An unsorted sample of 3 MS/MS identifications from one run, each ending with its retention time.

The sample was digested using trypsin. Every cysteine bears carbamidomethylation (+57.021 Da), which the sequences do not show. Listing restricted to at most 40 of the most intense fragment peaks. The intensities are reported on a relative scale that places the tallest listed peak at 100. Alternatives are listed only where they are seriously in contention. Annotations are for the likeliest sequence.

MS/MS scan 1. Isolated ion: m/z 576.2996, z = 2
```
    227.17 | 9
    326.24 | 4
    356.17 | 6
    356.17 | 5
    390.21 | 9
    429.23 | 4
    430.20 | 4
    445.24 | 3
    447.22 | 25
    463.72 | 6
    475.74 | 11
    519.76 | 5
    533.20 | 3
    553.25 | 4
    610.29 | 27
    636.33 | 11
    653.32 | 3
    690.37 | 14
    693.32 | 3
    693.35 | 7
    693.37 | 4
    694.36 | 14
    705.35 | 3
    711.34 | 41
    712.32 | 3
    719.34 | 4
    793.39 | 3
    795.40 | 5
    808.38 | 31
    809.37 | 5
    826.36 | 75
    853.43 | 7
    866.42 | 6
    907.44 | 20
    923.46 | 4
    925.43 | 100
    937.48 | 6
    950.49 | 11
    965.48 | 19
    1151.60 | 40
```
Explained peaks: 390.21 is y4, 447.22 is y5, 610.29 is y6, 711.34 is y7, 356.17 is y7++, 826.36 is y8, 925.43 is y9, 519.76 is y10++, 227.17 is b2, 326.24 is b3, 430.20 is y5-NH3, 693.32 is y7-H2O, 907.44 is y9-H2O, 1151.60 is precursor
Best match: IIVDTYGGTGR 99%
RT: 21.9 min

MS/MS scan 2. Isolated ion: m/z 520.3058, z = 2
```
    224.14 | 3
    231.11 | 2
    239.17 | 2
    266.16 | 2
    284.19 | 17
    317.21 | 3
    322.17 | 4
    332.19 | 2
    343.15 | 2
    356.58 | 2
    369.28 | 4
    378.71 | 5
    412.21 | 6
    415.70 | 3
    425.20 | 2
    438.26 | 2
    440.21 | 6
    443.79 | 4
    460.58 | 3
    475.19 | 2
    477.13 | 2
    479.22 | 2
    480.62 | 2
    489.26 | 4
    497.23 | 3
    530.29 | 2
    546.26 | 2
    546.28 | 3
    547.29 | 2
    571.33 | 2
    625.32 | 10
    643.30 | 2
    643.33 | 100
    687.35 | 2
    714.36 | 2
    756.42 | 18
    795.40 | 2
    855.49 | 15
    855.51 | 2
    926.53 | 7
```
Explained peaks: 317.21 is y3, 489.26 is y5, 546.28 is y6, 643.33 is y7, 322.17 is y7++, 756.42 is y8, 378.71 is y8++, 855.49 is y9, 926.53 is y10, 284.19 is b3, 625.32 is y7-H2O, 440.21 is int. PGDGI, 497.23 is int. PGDGIG
Best match: IAVIPGDGIGK 99%
RT: 35.2 min

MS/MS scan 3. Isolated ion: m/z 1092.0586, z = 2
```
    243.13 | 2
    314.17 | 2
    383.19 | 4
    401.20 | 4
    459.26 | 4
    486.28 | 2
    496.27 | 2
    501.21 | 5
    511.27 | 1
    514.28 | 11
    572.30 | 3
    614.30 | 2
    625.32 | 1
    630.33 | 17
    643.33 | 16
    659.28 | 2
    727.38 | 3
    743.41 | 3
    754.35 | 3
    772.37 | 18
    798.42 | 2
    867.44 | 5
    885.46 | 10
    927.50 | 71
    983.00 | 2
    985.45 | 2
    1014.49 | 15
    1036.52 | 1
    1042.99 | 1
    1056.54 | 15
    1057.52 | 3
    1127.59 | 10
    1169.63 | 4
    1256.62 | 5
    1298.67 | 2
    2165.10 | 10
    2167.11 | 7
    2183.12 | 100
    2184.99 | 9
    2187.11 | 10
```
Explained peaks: 459.26 is y5, 630.33 is y7, 743.41 is y8, 927.50 is y10, 1056.54 is y11, 1169.63 is y12, 1298.67 is y13, 401.20 is b4, 514.28 is b5, 643.33 is b6, 772.37 is b7, 885.46 is b8, 1014.49 is b9, 1127.59 is b10, 1256.62 is b11, 983.00 is y19-H2O++, 383.19 is b4-H2O, 496.27 is b5-H2O, 625.32 is b6-H2O, 754.35 is b7-H2O, 867.44 is b8-H2O, 2183.12 is precursor, 501.21 is int. EIEE
Best match: SLAEIEEIELEPSLGNGGLGR 99%
RT: 74.3 min